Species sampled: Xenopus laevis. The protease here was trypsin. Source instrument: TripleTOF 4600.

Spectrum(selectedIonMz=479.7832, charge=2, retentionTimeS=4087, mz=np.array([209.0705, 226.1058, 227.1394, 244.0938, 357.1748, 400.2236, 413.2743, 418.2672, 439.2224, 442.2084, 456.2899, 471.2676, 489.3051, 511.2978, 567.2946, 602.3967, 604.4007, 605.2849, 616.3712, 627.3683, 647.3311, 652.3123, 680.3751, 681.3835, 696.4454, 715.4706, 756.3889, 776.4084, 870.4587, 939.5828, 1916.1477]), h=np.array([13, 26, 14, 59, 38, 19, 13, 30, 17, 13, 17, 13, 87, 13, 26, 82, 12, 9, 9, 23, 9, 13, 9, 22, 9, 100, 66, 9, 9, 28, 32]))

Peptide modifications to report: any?
No, none.

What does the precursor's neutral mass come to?
It is 957.552 Da, since (m/z − 1.00728) × 2 gives that value.

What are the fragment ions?
715.4706	y7
489.3051	y5
602.3967	y6
244.0938	b2
357.1748	b3
418.2672	y4
471.2676	parent-NH3++

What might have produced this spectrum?
DQLIATAVK, probability 99%

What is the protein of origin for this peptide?
Peroxisomal membrane protein PEX14 (pex14.L, A0A8J0T8A1), residues 26 to 34; the same sequence is also encoded elsewhere (other genes: 1).

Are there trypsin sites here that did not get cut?
No, none.